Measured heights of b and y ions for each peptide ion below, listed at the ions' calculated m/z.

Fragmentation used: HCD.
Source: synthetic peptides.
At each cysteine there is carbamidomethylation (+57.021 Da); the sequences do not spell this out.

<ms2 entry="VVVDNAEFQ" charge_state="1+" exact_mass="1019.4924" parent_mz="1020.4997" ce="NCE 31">
<Mz>147.08 199.14 294.14 298.21 413.24 527.28 598.32 727.36 822.36 874.43</Mz>
<intensity>21 37 62 18 23 25 100 97 14 42</intensity>
<ion>"y1" "b2" "y2" "b3" "b4" "b5" "b6" "b7" "y7" "b8"</ion>
</ms2>

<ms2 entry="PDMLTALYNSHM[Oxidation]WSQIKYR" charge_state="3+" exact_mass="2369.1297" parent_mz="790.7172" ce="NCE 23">
<Mz>213.09 344.13 457.21 558.26 733.35 742.38 814.89 871.43 906.95 957.47 1014.01 1079.53 1137.05</Mz>
<intensity>30 30 30 10 10 10 50 30 50 100 30 30 20</intensity>
<ion>"b2" "b3" "b4" "b5" "y11(2+)" "b7" "y12(2+)" "y13(2+)" "y14(2+)" "y15(2+)" "y16(2+)" "y17(2+)" "y18(2+)"</ion>
</ms2>

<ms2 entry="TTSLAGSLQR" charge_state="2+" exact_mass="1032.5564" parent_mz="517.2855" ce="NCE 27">
<Mz>203.10 290.13 303.18 316.18 372.72 403.22 416.26 466.76 474.26 503.29 560.32 631.35 744.44 831.47 932.52</Mz>
<intensity>35 8 3 2 3 5 5 3 3 7 81 91 26 100 3</intensity>
<ion>"b2" "b3" "y2" "y6(2+)" "y7(2+)" "b4" "y3" "y9(2+)" "b5" "y4" "y5" "y6" "y7" "y8" "y9"</ion>
</ms2>

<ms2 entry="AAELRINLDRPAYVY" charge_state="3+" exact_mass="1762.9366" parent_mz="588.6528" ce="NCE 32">
<Mz>143.08 182.08 272.12 281.15 541.31 576.83 625.35 660.87 690.38 742.40 746.92 768.44 791.94 811.44 846.96 883.43 996.55</Mz>
<intensity>9 100 2 9 2 7 2 20 2 99 11 3 52 26 7 1 4</intensity>
<ion>"b2" "y1" "b3" "y2" "b5" "b10(2+)" "b11(2+)" "b12(2+)" "y11(2+)" "b13(2+)" "y12(2+)" "b7" "b14(2+)" "y13(2+)" "y14(2+)" "y7" "b9"</ion>
</ms2>

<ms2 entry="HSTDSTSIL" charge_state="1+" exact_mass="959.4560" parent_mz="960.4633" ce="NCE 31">
<Mz>225.10 326.15 441.17 528.20 629.25 716.28 829.37</Mz>
<intensity>100 16 83 31 24 54 61</intensity>
<ion>"b2" "b3" "b4" "b5" "b6" "b7" "b8"</ion>
</ms2>

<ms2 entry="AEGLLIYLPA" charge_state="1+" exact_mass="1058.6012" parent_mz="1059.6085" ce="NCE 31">
<Mz>187.11 201.09 258.11 300.19 371.19 484.28 597.36 760.42 873.51</Mz>
<intensity>47 11 37 7 71 100 65 70 8</intensity>
<ion>"y2" "b2" "b3" "y3" "b4" "b5" "b6" "b7" "b8"</ion>
</ms2>

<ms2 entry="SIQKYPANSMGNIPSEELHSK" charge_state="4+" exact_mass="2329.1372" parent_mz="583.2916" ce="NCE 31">
<Mz>147.11 201.12 234.14 329.18 359.20 371.20 451.74 457.28 463.73 484.29 495.26 520.27 589.29 605.81 613.33 620.34 671.33 702.85 714.84 742.37 788.43 829.41 855.91 902.47 926.46 989.51 1039.54 1092.52 1153.58 1210.61 1291.61</Mz>
<intensity>4 23 8 6 3 13 2 3 53 6 5 4 4 4 7 15 2 1 1 8 6 21 2 2 100 4 3 2 2 3 1</intensity>
<ion>"y1" "b2" "y2" "b3" "b6(2+)" "y3" "b8(2+)" "b4" "y8(2+)" "y4" "b9(2+)" "y9(2+)" "b11(2+)" "y11(2+)" "y5" "b5" "y12(2+)" "b13(2+)" "y13(2+)" "y6" "b7" "y7" "y16(2+)" "b8" "y8" "b9" "y9" "b20(2+)" "y10" "y11" "b12"</ion>
</ms2>